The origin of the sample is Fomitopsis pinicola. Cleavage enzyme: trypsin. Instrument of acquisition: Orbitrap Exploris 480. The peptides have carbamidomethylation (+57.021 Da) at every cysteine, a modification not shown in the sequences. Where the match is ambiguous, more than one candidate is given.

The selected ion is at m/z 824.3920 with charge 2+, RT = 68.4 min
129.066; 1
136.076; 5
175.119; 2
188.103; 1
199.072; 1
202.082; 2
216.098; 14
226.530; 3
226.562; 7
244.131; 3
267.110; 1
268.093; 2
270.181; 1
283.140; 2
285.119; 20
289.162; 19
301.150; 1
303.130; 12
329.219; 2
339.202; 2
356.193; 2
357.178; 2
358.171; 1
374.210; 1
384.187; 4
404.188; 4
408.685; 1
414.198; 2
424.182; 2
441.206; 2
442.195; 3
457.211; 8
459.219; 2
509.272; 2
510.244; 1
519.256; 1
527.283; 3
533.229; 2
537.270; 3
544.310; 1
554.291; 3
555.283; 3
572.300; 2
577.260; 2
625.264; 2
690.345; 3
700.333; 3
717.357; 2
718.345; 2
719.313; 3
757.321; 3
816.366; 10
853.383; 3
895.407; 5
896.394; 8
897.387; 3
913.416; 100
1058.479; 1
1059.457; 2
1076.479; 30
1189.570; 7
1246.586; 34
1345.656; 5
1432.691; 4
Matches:
1) TNSVGLYPPWEDGGR | 0.99
Precursor error: +0.3 ppm
Explained intensity: 87%
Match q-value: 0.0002
Order not fixed by the main ion series: T1-N2
Peaks accounted for: imm(Y) 136.076 | y1 175.119 | a2 188.103 | b2-NH3 199.072 | int NS 202.082 | b2 216.098 | int SVG 244.131 | int VGL 270.181 | int NSV-H2O 283.140 | b3-H2O 285.119 | y3 289.162 | int NSV 301.150 | b3 303.130 | int NSVG 358.171 | int LYP 374.210 | b4-H2O 384.187 | y4 404.188 | y7^2 408.685 | b5-H2O 441.206 | b5-NH3 442.195 | y8^2 457.211 | b5 459.219 | y5 533.229 | a6 544.310 | b6-H2O 554.291 | b6-NH3 555.283 | b6 572.300 | int PPWED 625.264 | b7-H2O 717.357 | b7-NH3 718.345 | y6 719.313 | y7 816.366 | y8-H2O 895.407 | y8-NH3 896.394 | y8 913.416 | y9-H2O 1058.479 | y9-NH3 1059.457 | y9 1076.479 | y10 1189.570 | y11 1246.586 | y12 1345.656 | y13 1432.691